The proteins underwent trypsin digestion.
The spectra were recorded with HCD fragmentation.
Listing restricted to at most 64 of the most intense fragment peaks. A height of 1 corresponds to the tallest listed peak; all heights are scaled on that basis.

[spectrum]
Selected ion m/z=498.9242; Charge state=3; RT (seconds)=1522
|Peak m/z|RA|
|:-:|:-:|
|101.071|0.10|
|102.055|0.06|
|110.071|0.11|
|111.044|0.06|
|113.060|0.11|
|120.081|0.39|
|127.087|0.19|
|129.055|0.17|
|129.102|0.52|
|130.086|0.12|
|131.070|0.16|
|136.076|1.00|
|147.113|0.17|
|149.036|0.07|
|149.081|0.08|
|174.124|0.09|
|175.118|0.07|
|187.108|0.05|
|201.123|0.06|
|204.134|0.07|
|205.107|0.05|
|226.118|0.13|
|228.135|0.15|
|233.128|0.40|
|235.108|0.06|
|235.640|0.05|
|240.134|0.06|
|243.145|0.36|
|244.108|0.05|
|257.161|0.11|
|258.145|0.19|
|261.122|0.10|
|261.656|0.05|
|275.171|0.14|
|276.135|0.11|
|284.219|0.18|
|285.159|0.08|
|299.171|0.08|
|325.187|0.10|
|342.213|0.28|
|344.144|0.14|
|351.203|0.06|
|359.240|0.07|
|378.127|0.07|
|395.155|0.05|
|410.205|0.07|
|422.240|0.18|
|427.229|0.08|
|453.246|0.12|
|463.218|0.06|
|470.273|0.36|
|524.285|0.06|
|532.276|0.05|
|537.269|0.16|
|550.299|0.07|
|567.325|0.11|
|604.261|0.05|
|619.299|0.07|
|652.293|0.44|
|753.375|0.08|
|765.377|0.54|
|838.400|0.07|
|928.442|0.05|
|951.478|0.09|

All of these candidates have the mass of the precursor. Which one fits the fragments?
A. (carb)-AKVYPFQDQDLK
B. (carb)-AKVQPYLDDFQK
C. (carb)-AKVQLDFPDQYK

B, (carb)-AKVQPYLDDFQK.

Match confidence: almost certain
Peak assignments: 101.071 -> imm. Q | 120.081 -> imm. F | 129.102 -> y1-H2O | 130.086 -> y1-NH3 | 136.076 -> imm. Y | 147.113 -> y1 | 226.118 -> b2-NH3 | 228.135 -> int(VQ) | 233.128 -> int(PY-CO) | 235.640 -> b4++ | 243.145 -> b2 | 257.161 -> y2-H2O | 258.145 -> y2-NH3 | 261.122 -> int(PY) | 275.171 -> y2 | 276.135 -> int(FQ) | 325.187 -> b3-NH3 | 342.213 -> b3 | 344.144 -> int(LDD) | 378.127 -> int(DDF) | 422.240 -> y3 | 453.246 -> b4-NH3 | 470.273 -> b4 | 537.269 -> y4 | 550.299 -> b5-NH3 | 567.325 -> b5 | 604.261 -> int(PYLDD) | 652.293 -> y5 | 765.377 -> y6 | 928.442 -> y7